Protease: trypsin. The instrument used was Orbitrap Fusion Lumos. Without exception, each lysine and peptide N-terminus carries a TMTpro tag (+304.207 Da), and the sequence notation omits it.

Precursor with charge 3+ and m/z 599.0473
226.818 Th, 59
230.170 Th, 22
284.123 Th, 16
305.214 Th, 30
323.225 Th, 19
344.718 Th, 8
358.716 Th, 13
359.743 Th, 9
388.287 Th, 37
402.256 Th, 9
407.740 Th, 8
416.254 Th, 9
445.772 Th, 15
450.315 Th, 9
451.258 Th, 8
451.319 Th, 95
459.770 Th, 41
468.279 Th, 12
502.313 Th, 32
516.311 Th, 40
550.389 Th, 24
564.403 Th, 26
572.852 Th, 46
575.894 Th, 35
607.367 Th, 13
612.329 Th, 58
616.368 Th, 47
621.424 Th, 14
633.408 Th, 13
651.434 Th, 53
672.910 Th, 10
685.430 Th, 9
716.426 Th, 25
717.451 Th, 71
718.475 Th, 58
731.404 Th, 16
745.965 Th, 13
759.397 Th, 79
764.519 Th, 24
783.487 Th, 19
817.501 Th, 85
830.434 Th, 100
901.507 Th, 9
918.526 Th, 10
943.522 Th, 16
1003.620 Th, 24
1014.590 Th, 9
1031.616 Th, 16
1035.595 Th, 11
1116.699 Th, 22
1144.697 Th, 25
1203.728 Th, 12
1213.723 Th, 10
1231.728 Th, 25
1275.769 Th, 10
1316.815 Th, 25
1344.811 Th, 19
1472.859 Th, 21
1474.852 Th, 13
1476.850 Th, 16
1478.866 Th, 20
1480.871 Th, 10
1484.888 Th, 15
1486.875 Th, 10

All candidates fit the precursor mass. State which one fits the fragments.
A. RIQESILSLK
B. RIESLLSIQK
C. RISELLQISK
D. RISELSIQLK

Answer: A
Matched b and y ions stand at 15 for A, 3 for B, 6 for C and 6 for D.

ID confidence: 99%
Fragment annotation:
451.319 → y1
651.434 → y3
616.368 → b8++
572.852 → b7++
459.770 → b5++
516.311 → b6++
305.214 → tag ion
564.403 → y2
1144.697 → b7
1316.815 → y9-H2O
1231.728 → b8
1003.620 → a6
764.519 → y4
1116.699 → a7
1344.811 → b9
1031.616 → b6
607.367 → b8-H2O++
1203.728 → y8-H2O
1213.723 → b8-H2O
918.526 → b5
672.910 → b9++
901.507 → b5-NH3
416.254 → b4++
685.430 → b3-NH3
1014.590 → b6-NH3
407.740 → b4-NH3++
451.258 → b5-NH3++